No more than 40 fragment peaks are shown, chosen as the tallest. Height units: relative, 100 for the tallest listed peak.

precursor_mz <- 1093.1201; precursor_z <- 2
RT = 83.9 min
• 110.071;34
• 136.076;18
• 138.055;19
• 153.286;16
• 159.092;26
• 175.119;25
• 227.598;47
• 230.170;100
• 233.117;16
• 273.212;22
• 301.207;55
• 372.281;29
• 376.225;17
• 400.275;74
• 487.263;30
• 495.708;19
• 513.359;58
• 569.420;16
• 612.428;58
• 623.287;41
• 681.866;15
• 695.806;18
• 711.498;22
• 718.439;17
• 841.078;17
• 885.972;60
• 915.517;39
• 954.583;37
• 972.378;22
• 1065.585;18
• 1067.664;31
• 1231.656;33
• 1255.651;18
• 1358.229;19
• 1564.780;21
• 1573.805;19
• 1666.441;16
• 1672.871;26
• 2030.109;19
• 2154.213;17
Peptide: (tmt)-AVIVVQDIFGWQLPNTR (99%)
Mods: a TMT 6/10/11-plex tag on the N-terminus
Elemental formula: C99[13C]4H162N25[15N]O26
Calculated mass: 2184.2258 Da
Precursor mass error: -0.1 ppm
Explained intensity: 54%
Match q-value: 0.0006
Protein's organism: Mus musculus
Residues the ladder does not order: Q6-D7, F9-L13, P14-T16
Explained peaks:
• 110.071;34 none
• 136.076;18 none
• 138.055;19 none
• 153.286;16 none
• 159.092;26 imm W
• 175.119;25 y(1)
• 227.598;47 none
• 230.170;100 intact tag
• 233.117;16 none
• 273.212;22 a(1)
• 301.207;55 b(1)
• 372.281;29 a(2)
• 376.225;17 none
• 400.275;74 b(2)
• 487.263;30 y(4)
• 495.708;19 none
• 513.359;58 b(3)
• 569.420;16 none
• 612.428;58 b(4)
• 623.287;41 none
• 681.866;15 none
• 695.806;18 none
• 711.498;22 b(5)
• 718.439;17 none
• 841.078;17 none
• 885.972;60 none
• 915.517;39 none
• 954.583;37 b(7)
• 972.378;22 none
• 1065.585;18 none
• 1067.664;31 b(8)
• 1231.656;33 y(10)
• 1255.651;18 none
• 1358.229;19 none
• 1564.780;21 none
• 1573.805;19 y(13)
• 1666.441;16 none
• 1672.871;26 y(14)
• 2030.109;19 none
• 2154.213;17 none

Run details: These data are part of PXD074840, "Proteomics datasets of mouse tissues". In terms of species, the sample is from Mus musculus. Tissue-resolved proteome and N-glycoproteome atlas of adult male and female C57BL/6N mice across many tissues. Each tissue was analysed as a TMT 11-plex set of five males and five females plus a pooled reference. The sample: strain: C57BL/6N; sex: male and female mixed in TMT set. Proteins were digested with trypsin. Instrument: Orbitrap Exploris 240; fragmentation: HCD.